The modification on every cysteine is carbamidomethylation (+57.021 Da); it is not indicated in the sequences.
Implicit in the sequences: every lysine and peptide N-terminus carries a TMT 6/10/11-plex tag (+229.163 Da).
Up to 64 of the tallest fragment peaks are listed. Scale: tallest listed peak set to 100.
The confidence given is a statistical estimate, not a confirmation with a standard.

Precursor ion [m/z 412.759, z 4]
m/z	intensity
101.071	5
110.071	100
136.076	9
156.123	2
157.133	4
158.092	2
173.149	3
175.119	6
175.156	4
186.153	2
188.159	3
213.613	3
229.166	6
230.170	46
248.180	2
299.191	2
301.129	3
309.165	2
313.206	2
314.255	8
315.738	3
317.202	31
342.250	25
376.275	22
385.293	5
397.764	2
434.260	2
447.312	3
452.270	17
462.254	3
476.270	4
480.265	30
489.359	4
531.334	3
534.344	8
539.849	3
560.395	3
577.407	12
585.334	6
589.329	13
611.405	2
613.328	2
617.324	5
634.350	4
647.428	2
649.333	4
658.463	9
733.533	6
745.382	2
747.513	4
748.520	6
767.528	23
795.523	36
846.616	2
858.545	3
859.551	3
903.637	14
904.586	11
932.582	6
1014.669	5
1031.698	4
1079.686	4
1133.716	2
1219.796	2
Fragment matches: {"110.071": "immonium H", "230.170": "cleaved tag", "317.202": "b1+", "480.265": "b2+", "376.275": "y1+", "452.270": "a2+", "903.637": "y4+", "589.329": "a3+", "136.076": "immonium Y", "733.533": "y2+", "101.071": "immonium Q", "1014.669": "y5-NH3+", "617.324": "b3+", "1031.698": "y5+", "462.254": "b2-H2O+", "301.129": "int YH", "846.616": "y3+", "309.165": "b3++", "745.382": "b4+"}
Interpretation: SYHQGLKK
Chance of being right: 99%
Formula: C67[13C]12H129N16[15N]3O18
Matched intensity: 56%
Measured neutral mass: 1647.007 Da

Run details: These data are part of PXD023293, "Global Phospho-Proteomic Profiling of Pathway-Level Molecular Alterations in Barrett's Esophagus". The biological material was derived from Homo sapiens. Recorded for this sample: material: esophageal biopsy; multiplexed: Barrett's esophagus, paired adjacent normal and non-Barrett's control biopsies. The digesting enzyme was trypsin. What were the spectra measured on? Q Exactive HF-X. The software merged each recognised isotope cluster into one peak at charge 1.